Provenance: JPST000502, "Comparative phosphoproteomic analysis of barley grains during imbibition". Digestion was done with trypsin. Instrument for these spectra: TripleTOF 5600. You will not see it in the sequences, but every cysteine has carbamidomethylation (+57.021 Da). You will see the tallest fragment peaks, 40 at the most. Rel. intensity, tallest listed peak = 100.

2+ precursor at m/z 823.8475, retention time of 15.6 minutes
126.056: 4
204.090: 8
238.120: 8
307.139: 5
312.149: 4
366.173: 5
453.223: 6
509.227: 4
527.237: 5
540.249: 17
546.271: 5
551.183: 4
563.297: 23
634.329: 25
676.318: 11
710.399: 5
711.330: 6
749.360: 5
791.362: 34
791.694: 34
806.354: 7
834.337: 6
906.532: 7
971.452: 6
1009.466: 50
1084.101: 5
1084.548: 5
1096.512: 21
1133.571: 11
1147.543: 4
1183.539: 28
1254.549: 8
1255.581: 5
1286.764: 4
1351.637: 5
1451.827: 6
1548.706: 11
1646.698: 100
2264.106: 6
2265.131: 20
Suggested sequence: AGS[Phospho]PASSPYDAPGSFR
Reliability: 90%
Mods: phosphorylation on S3 | Monoisotopic mass: 1645.6774 Da | Backbone bonds with an ion: 7 of 15 | Residues the ladder does not order: A1-S3, P4-A5, P8-Y9, P12-R16
Peaks accounted for: 563.297 = y5, 634.329 = y6, 749.360 = y7, 1009.466 = y9, 1096.512 = y10, 1183.539 = y11, 1351.637 = y13, 676.318 = y13(2+), 551.183 = b6, 546.271 = y5-NH3, 366.173 = b5-H3PO4, 540.249 = b7-H3PO4